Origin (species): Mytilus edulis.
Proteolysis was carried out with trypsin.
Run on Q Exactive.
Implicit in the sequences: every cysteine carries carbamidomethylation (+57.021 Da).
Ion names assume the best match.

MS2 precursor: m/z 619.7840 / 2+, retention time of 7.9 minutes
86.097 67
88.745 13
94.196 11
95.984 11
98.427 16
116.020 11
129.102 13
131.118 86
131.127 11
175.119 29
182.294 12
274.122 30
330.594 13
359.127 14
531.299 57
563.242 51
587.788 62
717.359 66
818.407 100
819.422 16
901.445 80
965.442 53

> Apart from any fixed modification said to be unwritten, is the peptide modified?
Yes, report oxidation on M3.

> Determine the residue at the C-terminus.
Arginine, symbol R.

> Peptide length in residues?
It contains 11 residues.

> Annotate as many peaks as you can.
175.119 -> y1, 531.299 -> y5, 717.359 -> y7, 818.407 -> y8, 965.442 -> y9, 563.242 -> y10++, 274.122 -> b2, 901.445 -> y9-CH4SO, 587.788 -> precursor-CH4SO++, 86.097 -> Imm-L/I

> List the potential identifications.
LCM[+15.9949]TGEGGNKR, secure